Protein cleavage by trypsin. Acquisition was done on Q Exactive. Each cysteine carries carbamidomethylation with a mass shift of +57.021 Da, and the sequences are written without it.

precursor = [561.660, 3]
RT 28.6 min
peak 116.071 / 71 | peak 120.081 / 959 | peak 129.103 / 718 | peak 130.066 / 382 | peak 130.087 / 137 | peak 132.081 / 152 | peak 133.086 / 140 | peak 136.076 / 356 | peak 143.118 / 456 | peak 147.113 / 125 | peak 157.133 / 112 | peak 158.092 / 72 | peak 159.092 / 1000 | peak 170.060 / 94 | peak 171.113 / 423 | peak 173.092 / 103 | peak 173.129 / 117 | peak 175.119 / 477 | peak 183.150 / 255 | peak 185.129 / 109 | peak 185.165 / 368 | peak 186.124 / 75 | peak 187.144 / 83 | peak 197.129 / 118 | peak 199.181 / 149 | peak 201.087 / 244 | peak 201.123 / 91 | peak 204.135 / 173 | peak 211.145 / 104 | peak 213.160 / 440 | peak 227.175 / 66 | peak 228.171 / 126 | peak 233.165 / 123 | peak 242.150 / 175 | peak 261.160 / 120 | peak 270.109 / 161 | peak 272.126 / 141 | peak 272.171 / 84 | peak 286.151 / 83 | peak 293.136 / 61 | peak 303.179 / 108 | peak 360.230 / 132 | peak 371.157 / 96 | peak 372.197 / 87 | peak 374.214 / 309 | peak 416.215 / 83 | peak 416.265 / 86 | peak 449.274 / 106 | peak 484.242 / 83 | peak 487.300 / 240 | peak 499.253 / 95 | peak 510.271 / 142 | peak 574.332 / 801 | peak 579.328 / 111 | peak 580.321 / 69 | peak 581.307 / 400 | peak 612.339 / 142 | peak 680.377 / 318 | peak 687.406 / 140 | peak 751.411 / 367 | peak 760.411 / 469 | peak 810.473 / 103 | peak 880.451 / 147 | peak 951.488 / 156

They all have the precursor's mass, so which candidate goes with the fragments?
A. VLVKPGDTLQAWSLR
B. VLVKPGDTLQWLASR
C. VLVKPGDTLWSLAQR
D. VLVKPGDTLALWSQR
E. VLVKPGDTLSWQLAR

C.

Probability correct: 99%
Peak assignments:
158.092,y1-NH3
159.092,imm W
175.119,y1
185.165,a2
213.160,b2
270.109,int. PGD
286.151,y2-NH3
303.179,y2
371.157,int. PGDT
372.197,y6-NH3++
374.214,y3
484.242,int. PGDTL
487.300,y4
574.332,y5
760.411,y6
810.473,b8